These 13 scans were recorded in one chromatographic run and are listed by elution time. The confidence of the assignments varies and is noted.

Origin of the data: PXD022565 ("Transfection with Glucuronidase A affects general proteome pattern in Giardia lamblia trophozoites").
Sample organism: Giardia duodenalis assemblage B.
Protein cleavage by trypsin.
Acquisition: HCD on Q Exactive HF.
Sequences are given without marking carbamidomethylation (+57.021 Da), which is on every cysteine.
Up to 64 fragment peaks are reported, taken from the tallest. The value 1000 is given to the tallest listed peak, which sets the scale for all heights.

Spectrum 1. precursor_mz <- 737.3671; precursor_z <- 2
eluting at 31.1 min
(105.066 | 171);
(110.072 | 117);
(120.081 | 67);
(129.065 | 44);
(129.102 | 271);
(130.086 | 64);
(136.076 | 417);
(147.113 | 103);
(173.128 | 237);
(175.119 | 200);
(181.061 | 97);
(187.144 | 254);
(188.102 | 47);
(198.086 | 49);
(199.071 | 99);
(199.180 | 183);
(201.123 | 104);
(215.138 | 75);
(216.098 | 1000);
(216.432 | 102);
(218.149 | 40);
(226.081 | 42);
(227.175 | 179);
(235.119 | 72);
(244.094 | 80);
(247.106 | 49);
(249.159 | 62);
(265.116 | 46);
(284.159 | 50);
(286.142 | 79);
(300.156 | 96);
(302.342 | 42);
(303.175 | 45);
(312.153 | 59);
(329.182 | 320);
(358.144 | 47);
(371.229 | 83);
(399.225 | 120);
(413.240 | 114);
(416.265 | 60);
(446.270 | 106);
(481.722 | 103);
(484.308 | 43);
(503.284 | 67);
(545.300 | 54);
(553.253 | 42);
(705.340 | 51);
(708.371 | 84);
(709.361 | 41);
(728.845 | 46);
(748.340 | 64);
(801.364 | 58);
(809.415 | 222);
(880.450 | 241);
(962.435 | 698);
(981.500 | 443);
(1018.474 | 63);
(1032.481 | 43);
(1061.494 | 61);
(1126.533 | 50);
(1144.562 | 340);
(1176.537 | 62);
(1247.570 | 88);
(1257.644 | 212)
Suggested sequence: ILADVPCSGDGTLR - 90%
Modified residues: only the fixed ones
Elemental formula: C61H104N18O22S
Calculated mass: 1472.7293 Da
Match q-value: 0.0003
Neutral mass: 1472.720 Da
Order not shown by the fragments: P6-C7, S8-D10, G11-L13
Fragment assignments:
  175.119 y1
  199.180 a2
  227.175 b2
  286.142 internal ADV
  300.156 internal LAD
  312.153 internal DVP
  399.225 internal LADV
  413.240 b4
  446.270 y4
  481.722 y9(2+)
  705.340 y7
  728.845 p-17(2+)
  962.435 y9
  1061.494 y10
  1176.537 y11
  1247.570 y12
Looks chimeric with: SQLYTATYEIQR/2 at m/z 736.87, with b2 216.098, y2 303.175, b3 329.182, y3 416.265, y4 545.300, y5 708.371, y6 809.415, y7 880.450, y8 981.500, y9 1144.562, y10 1257.644

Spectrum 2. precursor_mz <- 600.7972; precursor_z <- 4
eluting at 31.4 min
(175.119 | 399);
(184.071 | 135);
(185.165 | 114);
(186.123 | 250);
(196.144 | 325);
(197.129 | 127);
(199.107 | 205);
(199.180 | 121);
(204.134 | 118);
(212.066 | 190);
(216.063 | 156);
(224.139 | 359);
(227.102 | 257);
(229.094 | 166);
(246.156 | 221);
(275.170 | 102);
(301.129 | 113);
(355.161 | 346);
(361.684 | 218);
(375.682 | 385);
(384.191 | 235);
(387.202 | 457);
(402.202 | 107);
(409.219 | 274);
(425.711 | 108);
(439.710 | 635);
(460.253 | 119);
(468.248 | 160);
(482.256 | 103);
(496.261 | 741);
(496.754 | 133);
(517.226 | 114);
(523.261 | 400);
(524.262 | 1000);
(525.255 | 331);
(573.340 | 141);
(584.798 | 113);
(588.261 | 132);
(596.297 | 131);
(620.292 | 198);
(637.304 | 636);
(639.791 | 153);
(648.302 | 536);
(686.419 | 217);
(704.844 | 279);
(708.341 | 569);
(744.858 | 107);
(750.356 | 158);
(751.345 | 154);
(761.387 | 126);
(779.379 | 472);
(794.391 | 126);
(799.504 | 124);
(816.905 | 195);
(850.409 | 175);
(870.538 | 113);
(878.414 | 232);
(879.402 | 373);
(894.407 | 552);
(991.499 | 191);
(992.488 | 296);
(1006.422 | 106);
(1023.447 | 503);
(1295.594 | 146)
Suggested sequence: (pyro)-QLYHPEQLISGKEDAANNYAR - 99%
Modified residues: cyclisation to pyroglutamate on the N-terminus
Elemental formula: C105H158N30O35
Calculated mass: 2399.1506 Da
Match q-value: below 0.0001
Source protein: Tubulin alpha chain (QR46_0176, A0A132P0L0)
Protein positions: 92-112
Neutral mass: 2399.160 Da
Order not shown by the fragments: Q1-E6, S10-K12
Fragment assignments:
  175.119 y1
  186.123 internal GK
  197.129 a2
  199.107 internal PE-28
  227.102 internal PE
  229.094 internal NN
  246.156 y2
  301.129 internal YH
  355.161 internal PEQ
  409.219 y3
  468.248 internal PEQL
  523.261 y4
  596.297 p-18(4+)
  637.304 y5
  639.791 y12-17(2+)
  648.302 y12(2+)
  704.844 y13(2+)
  708.341 y6
  751.345 b6
  761.387 y14(2+)
  779.379 y7
  816.905 y15-17(2+)
  879.402 b7
  894.407 y8
  992.488 b8
  1006.422 y9-17
  1023.447 y9
  1295.594 y12

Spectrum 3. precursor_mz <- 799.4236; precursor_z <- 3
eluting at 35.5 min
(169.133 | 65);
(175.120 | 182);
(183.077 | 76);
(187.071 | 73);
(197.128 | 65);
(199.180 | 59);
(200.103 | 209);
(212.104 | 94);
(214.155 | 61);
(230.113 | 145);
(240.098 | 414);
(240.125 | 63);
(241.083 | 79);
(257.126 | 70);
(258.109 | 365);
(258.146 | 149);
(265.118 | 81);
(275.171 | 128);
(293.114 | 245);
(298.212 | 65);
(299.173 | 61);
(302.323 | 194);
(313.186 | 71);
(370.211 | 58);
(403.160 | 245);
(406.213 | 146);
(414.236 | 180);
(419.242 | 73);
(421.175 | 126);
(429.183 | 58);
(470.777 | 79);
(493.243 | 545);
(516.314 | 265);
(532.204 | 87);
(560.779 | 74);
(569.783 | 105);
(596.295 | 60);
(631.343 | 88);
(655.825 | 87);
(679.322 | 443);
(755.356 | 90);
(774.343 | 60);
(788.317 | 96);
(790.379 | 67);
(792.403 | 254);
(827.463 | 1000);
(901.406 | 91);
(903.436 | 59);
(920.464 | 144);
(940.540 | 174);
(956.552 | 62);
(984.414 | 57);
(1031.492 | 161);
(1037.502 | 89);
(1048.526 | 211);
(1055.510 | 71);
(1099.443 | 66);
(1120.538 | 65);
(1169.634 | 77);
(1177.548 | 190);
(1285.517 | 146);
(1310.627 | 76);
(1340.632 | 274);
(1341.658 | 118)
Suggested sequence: EGLM(ox)TTVHAVTATQLPVDGPSKK - 90%
Modified residues: oxidation on M4
Elemental formula: C103H174N28O35S
Calculated mass: 2395.2417 Da
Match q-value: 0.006
Source protein: Glyceraldehyde-3-phosphate dehydrogenase (QR46_3453, A0A132NR14)
Protein positions: 172-194
Neutral mass: 2395.249 Da
Order not shown by the fragments: E1-G2, L3-V10, T11-Q14, P16-V17, G19-K23
Fragment assignments:
  187.071 b2
  313.186 internal PSK
  370.211 internal GPSK
  414.236 y8(2+)
  429.183 b4-18
  470.777 y9(2+)
  516.314 y5
  569.783 b11-18(2+)
  631.343 y6
  655.825 b13-18(2+)
  827.463 y8
  940.540 y9
  1037.502 b10-18
  1055.510 b10
  1310.627 b13-18

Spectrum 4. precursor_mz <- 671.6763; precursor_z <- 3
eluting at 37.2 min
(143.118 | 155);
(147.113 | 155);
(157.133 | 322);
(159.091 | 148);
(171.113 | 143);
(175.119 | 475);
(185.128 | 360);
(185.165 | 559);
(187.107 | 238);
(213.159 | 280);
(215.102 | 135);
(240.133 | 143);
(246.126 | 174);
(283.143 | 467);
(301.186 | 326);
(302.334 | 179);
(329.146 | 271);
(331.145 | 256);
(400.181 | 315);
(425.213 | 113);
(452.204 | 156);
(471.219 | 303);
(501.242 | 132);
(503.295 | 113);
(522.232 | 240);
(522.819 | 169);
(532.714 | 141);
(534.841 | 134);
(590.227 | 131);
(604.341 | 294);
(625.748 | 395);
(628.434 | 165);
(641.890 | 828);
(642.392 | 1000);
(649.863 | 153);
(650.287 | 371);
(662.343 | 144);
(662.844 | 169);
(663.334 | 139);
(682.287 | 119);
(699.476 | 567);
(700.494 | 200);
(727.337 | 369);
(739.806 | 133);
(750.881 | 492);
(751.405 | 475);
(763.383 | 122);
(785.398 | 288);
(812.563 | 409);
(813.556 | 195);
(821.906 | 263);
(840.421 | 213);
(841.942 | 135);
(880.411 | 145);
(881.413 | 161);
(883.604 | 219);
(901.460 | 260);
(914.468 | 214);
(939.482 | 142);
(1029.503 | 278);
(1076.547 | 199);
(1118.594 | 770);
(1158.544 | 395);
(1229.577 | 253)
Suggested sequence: VACIGAWHPANVQYTVAR - 90%
Modified residues: only the fixed ones
Elemental formula: C90H137N27O24S
Calculated mass: 2012.0050 Da
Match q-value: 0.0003
Neutral mass: 2012.007 Da
Order not shown by the fragments: V1-A2, G5-H8, P9-A17
Fragment assignments:
  143.118 a2
  159.091 immonium W
  171.113 b2
  175.119 y1
  331.145 b3
  785.398 y14(2+)
  841.942 y15(2+)
  1118.594 y10

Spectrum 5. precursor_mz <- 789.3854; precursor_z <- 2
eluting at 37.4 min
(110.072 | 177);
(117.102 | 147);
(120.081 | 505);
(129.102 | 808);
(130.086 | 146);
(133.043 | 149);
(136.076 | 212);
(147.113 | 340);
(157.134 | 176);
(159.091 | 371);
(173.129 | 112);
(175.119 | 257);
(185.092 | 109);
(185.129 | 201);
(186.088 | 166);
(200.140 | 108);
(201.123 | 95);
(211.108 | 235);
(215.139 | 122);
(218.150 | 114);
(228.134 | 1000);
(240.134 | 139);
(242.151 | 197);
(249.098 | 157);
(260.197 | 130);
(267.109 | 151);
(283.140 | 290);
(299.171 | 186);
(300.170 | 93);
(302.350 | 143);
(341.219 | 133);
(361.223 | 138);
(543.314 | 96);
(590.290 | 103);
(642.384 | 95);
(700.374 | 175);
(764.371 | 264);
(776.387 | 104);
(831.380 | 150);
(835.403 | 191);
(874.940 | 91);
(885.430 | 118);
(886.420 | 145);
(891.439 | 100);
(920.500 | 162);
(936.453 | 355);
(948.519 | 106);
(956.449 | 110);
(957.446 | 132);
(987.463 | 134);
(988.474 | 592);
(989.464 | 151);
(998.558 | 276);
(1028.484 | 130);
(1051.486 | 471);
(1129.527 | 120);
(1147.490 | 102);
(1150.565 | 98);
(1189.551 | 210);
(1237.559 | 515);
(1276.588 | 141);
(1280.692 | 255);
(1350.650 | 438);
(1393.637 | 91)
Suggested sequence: VQIWDTAGQEQFR - 99%
Modified residues: none
Elemental formula: C70H104N20O22
Calculated mass: 1576.7634 Da
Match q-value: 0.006
Source protein: Rab2b/ Small GTPase (QR46_2382, A0A132NU65)
Protein positions: 108-120
Neutral mass: 1576.756 Da
Order not shown by the fragments: V1-Q2, G8-F12
Fragment assignments:
  120.081 immonium F
  159.091 immonium W
  175.119 y1
  200.140 a2
  211.108 b2-17
  228.134 b2
  341.219 b3
  764.371 y6
  835.403 y7
  936.453 y8
  1051.486 y9
  1237.559 y10
  1350.650 y11
Looks chimeric with: IAGFSNPDNCIELK/2 at m/z 789.39, with y1 147.113, b2 185.129, b3 242.151, y2 260.197, b6 590.290, y8 988.474, y10 1189.551, y12 1393.637

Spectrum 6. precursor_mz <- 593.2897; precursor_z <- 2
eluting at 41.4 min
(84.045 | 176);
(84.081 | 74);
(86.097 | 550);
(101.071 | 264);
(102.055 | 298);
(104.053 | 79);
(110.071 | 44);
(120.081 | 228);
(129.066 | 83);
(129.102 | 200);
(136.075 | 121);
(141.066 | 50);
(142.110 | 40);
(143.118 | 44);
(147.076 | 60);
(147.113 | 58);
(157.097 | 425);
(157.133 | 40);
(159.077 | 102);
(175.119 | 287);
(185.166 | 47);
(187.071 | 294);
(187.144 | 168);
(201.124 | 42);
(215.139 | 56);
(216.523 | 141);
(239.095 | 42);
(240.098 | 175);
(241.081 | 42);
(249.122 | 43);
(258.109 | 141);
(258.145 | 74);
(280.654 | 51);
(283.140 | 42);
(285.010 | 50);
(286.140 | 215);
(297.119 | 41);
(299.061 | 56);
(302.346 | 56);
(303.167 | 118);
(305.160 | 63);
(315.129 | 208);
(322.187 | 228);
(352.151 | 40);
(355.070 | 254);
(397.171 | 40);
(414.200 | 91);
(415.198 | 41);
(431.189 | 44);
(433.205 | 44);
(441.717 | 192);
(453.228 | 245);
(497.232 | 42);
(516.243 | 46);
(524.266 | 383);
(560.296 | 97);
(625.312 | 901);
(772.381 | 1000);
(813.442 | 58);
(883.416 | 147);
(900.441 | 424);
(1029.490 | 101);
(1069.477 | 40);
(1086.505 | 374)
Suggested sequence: VGEQFTAMFR - 99%
Modified residues: none
Elemental formula: C53H80N14O15S
Calculated mass: 1184.5648 Da
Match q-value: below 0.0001
Source protein: Tubulin beta chain (QR46_4886, A0A132NM57)
Protein positions: 381-390
Neutral mass: 1184.565 Da
Order not shown by the fragments: none
Fragment assignments:
  84.045 immonium E-18
  101.071 immonium Q
  102.055 immonium E
  104.053 immonium M
  120.081 immonium F
  129.102 a2
  157.097 b2
  159.077 internal GE-28
  175.119 y1
  187.071 internal GE
  240.098 internal EQ-18
  249.122 internal FT
  258.109 internal EQ
  258.145 a3
  286.140 b3
  297.119 internal GEQ-18
  305.160 y2-17
  315.129 internal GEQ
  322.187 y2
  397.171 b4-17
  414.200 b4
  441.717 y7-18(2+)
  453.228 y3
  524.266 y4
  625.312 y5
  772.381 y6
  883.416 y7-17
  900.441 y7
  1029.490 y8
  1069.477 y9-17
  1086.505 y9

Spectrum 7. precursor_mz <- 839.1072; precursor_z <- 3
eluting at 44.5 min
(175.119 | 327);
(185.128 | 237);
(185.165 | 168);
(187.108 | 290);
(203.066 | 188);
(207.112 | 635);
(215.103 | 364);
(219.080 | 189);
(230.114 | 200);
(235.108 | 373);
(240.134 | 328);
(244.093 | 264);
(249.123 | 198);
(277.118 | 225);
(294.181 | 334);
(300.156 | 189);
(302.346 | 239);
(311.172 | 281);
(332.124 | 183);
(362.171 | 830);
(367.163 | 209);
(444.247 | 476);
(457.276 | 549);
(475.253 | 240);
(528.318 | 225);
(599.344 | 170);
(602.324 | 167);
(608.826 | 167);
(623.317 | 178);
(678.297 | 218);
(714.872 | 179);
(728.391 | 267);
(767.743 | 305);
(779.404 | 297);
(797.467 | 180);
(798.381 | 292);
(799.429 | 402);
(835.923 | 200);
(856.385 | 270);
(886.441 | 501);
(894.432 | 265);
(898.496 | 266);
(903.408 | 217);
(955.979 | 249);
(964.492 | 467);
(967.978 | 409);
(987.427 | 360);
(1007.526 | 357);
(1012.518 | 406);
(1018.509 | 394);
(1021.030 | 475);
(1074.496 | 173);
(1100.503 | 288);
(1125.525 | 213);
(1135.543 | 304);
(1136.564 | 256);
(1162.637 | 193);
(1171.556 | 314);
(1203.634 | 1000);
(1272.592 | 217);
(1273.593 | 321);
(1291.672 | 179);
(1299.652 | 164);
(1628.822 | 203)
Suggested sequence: DVFIIGATNRPDTIDSALMRPGR - 90%
Modified residues: none
Elemental formula: C108H179N33O34S
Calculated mass: 2514.3013 Da
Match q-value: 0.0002
Neutral mass: 2514.300 Da
Order not shown by the fragments: D1-V2, G6-R10, P11-D12, T13-D15, S16-G22
Fragment assignments:
  175.119 y1
  187.108 a2
  215.103 b2
  230.114 internal GAT
  300.156 y5-17(2+)
  362.171 b3
  444.247 y8(2+)
  475.253 b4
  608.826 y11(2+)
  714.872 y13(2+)
  767.743 y21(3+)
  799.429 b8-18
  955.979 y18-17(2+)
  964.492 y18(2+)
  1012.518 y19-17(2+)
  1021.030 y19(2+)
  1299.652 b12
  1628.822 b15

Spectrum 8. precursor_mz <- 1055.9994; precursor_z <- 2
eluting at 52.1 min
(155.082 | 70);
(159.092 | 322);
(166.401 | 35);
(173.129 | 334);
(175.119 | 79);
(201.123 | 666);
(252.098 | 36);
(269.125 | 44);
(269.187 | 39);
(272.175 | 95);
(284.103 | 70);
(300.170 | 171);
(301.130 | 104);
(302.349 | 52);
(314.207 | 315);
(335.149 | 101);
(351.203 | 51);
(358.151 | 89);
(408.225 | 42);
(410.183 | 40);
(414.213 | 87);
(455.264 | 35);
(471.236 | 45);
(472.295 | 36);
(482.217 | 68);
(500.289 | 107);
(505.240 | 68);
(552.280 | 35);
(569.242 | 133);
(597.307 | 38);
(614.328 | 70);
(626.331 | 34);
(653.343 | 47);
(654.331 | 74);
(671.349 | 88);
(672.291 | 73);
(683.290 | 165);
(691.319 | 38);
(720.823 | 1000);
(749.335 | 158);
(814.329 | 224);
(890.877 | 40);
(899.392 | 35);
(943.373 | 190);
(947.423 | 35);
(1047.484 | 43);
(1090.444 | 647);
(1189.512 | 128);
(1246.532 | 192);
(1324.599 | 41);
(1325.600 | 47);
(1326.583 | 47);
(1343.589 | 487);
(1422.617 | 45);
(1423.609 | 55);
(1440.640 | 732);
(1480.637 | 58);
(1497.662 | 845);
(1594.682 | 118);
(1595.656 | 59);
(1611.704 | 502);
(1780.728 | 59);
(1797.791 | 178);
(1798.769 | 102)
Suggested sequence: TVIWNGPPGVFEMNSFCR - 99%
Modified residues: only the fixed ones
Elemental formula: C95H139N25O26S2
Calculated mass: 2109.9765 Da
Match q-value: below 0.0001
Neutral mass: 2109.984 Da
Order not shown by the fragments: T1-V2
Fragment assignments:
  155.082 internal GP
  159.092 immonium W
  173.129 a2
  175.119 y1
  201.123 b2
  269.125 internal NGP
  272.175 internal IW-28
  300.170 internal IW
  301.130 internal WN
  314.207 b3
  335.149 y2
  351.203 internal PPGV
  358.151 internal WNG
  414.213 internal IWN
  471.236 internal IWNG
  472.295 a4
  482.217 y3
  500.289 b4
  569.242 y4
  597.307 b5-17
  614.328 b5
  653.343 b6-18
  654.331 b6-17
  671.349 b6
  672.291 y11(2+)
  683.290 y5
  720.823 y12(2+)
  749.335 y13(2+)
  814.329 y6
  890.877 y15-17(2+)
  899.392 y15(2+)
  943.373 y7
  947.423 y16-17(2+)
  1047.484 p-17(2+)
  1090.444 y8
  1189.512 y9
  1246.532 y10
  1343.589 y11
  1422.617 y12-18
  1423.609 y12-17
  1440.640 y12
  1480.637 y13-17
  1497.662 y13
  1594.682 y14-17
  1611.704 y14
  1797.791 y15

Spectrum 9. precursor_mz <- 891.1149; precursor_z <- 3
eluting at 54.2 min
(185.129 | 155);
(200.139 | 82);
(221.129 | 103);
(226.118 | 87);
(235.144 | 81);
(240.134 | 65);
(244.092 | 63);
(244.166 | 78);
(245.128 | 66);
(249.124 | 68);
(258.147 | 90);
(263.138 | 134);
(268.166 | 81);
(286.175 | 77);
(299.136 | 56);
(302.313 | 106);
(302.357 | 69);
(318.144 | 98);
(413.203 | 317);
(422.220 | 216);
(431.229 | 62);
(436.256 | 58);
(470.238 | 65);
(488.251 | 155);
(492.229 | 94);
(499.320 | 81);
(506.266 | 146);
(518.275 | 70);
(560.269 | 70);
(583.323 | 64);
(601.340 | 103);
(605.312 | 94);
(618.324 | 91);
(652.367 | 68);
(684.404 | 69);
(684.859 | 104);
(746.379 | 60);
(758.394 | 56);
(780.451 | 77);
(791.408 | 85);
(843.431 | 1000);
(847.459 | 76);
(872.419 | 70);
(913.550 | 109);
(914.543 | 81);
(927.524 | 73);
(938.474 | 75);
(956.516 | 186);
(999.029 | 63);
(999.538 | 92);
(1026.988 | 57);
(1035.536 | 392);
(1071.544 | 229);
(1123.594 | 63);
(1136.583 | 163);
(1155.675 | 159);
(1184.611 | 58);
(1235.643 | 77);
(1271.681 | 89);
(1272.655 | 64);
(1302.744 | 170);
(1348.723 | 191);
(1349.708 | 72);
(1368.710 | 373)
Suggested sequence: TFSVAIPTTSGTGSEVTPFSVITDEK - 90%
Modified residues: none
Elemental formula: C118H187N27O43
Calculated mass: 2670.3276 Da
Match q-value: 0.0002
Source protein: Aldehyde-alcohol dehydrogenase (QR46_0787, A0A132NYN4)
Protein positions: 612-637
Neutral mass: 2670.323 Da
Order not shown by the fragments: T1-F2, S3-A5, P7-E15, S20-V21, T23-K26
Fragment assignments:
  221.129 a2
  249.124 b2
  258.147 y2-18
  318.144 b3-18
  431.229 internal PFSV
  488.251 b5-18
  492.229 y4
  506.266 b5
  518.275 y9(2+)
  601.340 b6-18
  605.312 y5
  618.324 y11(2+)
  746.379 y14-17(2+)
  791.408 y7
  938.474 y8
  1026.988 y20(2+)
  1035.536 y9
  1136.583 y10
  1235.643 y11

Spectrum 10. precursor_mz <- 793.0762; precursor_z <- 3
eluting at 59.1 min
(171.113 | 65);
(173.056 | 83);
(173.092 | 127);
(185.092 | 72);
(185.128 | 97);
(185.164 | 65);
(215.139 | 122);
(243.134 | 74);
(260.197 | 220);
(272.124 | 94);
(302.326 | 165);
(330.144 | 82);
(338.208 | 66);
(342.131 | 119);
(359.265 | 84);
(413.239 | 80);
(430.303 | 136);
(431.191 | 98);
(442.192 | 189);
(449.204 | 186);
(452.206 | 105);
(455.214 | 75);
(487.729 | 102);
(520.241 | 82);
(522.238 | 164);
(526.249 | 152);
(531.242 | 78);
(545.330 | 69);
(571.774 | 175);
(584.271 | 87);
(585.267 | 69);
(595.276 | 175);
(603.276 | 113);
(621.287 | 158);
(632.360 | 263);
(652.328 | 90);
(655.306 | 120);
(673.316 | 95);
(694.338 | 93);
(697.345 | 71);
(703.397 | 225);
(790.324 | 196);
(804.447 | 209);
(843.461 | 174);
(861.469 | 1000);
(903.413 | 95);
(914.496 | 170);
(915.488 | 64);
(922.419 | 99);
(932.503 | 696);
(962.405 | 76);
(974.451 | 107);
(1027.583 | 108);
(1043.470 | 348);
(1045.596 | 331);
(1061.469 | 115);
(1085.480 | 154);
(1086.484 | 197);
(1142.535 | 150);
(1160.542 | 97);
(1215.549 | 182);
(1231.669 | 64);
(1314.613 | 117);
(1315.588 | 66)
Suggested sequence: TAPSYTPEDLASVIAGTASDAVIK - 99%
Modified residues: none
Elemental formula: C104H169N25O38
Calculated mass: 2376.2060 Da
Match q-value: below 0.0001
Neutral mass: 2376.207 Da
Order not shown by the fragments: T1-A2, P3-Y5, P7-D9, L10-V13, I23-K24
Fragment assignments:
  171.113 internal AV
  173.092 b2
  185.092 internal PS
  185.128 internal LA
  260.197 y2
  342.131 internal PED
  359.265 y3
  430.303 y4
  449.204 internal PSYT
  455.214 internal PEDL
  520.241 b5
  526.249 internal PEDLA
  545.330 y5
  603.276 b6-18
  621.287 b6
  632.360 y6
  703.397 y7
  804.447 y8
  843.461 y9-18
  861.469 y9
  914.496 y10-18
  932.503 y10
  962.405 b9
  1027.583 y11-18
  1045.596 y11
  1215.549 b12-18
  1314.613 b13-18

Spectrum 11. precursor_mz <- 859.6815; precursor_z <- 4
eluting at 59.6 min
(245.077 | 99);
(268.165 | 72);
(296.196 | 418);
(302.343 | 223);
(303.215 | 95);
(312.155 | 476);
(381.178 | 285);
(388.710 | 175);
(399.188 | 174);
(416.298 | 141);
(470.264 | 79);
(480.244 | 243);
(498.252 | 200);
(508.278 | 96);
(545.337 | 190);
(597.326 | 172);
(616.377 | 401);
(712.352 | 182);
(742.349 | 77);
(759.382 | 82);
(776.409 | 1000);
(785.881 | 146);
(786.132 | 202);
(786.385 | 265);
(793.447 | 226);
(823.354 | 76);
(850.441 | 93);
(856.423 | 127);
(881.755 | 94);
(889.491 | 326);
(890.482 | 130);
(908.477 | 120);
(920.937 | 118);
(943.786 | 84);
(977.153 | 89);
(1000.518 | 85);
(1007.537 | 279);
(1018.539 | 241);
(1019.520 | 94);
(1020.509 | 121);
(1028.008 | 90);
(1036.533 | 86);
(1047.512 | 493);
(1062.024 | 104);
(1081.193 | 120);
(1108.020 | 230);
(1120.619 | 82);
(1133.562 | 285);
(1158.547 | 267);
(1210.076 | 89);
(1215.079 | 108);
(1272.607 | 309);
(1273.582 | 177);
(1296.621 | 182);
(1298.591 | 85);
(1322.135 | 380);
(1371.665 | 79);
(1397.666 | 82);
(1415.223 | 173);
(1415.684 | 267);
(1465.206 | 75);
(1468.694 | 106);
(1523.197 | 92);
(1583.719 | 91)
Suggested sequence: VPVPDVSVVDLTCTLEKDATYDEICAEIKR - 99%
Modified residues: only the fixed ones
Elemental formula: C148H243N37O52S2
Calculated mass: 3434.6949 Da
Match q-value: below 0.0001
Source protein: Glyceraldehyde-3-phosphate dehydrogenase (QR46_3453, A0A132NR14)
Protein positions: 235-264
Neutral mass: 3434.697 Da
Order not shown by the fragments: V1-V3, P4-D5, T14-L15, K29-R30
Fragment assignments:
  245.077 internal DE
  296.196 b3
  303.215 y2
  312.155 internal VPD
  388.710 y6(2+)
  399.188 internal PDVS
  416.298 y3
  498.252 internal PDVSV
  508.278 b5
  545.337 y4
  597.326 internal PDVSVV
  616.377 y5
  759.382 y6-17
  776.409 y6
  785.881 y27(4+)
  786.132 y27(4+) M+1
  786.385 y27(4+) M+2
  793.447 b8
  856.423 y14(2+)
  881.755 y22(3+)
  889.491 y7
  920.937 y15(2+)
  943.786 y24(3+)
  1000.518 y8-18
  1007.537 b10
  1018.539 y8
  1028.008 y17(2+)
  1047.512 y27(3+)
  1062.024 b20-17(2+)
  1108.020 y18(2+)
  1120.619 b11
  1133.562 y9
  1158.547 y19(2+)
  1215.079 y20(2+)
  1272.607 y21(2+)
  1296.621 y10
  1322.135 y22(2+)
  1371.665 y23(2+)
  1397.666 y11
  1468.694 y12
  1583.719 y13

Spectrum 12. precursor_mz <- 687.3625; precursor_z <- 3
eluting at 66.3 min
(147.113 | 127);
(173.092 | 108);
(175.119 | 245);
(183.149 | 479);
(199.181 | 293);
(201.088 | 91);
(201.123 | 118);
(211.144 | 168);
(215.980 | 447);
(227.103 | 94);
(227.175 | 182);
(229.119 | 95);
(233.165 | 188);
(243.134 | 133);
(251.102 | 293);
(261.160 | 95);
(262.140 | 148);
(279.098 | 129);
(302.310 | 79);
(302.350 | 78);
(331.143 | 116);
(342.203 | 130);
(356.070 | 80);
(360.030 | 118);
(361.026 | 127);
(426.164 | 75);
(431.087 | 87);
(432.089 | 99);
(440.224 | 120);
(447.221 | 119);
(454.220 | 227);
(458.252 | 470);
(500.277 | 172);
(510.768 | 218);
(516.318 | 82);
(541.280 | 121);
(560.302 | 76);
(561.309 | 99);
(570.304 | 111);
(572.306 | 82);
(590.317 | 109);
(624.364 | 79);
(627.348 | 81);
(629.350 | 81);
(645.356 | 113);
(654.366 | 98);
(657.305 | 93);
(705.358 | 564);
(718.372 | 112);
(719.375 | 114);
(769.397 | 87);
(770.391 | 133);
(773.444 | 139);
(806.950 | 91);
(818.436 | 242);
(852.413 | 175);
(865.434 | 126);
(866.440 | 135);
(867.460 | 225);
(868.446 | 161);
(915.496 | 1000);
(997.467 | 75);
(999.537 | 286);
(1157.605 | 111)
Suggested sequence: unknown
Neutral mass: 2059.066 Da

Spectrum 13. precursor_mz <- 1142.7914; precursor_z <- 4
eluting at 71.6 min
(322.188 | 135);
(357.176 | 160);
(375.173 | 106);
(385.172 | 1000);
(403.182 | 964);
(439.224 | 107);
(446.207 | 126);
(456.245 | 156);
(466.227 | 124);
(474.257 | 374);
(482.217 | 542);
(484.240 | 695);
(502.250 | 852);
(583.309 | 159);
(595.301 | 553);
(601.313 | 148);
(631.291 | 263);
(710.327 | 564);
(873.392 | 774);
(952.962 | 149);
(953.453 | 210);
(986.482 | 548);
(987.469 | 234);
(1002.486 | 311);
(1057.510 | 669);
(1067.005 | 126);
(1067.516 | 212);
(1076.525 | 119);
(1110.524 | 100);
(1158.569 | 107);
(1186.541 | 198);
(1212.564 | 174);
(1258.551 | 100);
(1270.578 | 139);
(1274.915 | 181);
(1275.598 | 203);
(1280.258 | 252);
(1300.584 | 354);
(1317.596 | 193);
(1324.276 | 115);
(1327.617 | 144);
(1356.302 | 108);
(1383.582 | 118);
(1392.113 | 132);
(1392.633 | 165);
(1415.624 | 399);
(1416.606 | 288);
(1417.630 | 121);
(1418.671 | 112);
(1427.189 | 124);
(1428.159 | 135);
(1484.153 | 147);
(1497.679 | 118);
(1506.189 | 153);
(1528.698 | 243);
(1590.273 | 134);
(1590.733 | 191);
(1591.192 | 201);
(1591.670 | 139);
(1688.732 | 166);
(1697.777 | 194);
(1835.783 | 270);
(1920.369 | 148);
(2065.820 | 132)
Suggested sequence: VSDTVVEPYNATLSVHQLVEHADEVFCIDNEALYDICFR - 90%
Modified residues: only the fixed ones
Elemental formula: C201H303N51O67S2
Calculated mass: 4567.1312 Da
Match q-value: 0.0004
Source protein: Tubulin beta chain (QR46_4886, A0A132NM57)
Protein positions: 175-213
Neutral mass: 4567.136 Da
Order not shown by the fragments: V1-T4, P8-V19, E20-V25, F38-R39
Fragment assignments:
  322.188 y2
  385.172 b4-18
  403.182 b4
  474.257 a5
  482.217 y3
  484.240 b5-18
  502.250 b5
  583.309 b6-18
  595.301 y4
  601.313 b6
  710.327 y5
  873.392 y6
  986.482 y7
  1057.510 y8
  1186.541 y9
  1258.551 y20(2+)
  1280.258 y32(3+)
  1300.584 y10
  1356.302 y34(3+)
  1415.624 y11
  1528.698 y12
  1688.732 y13
  1835.783 y14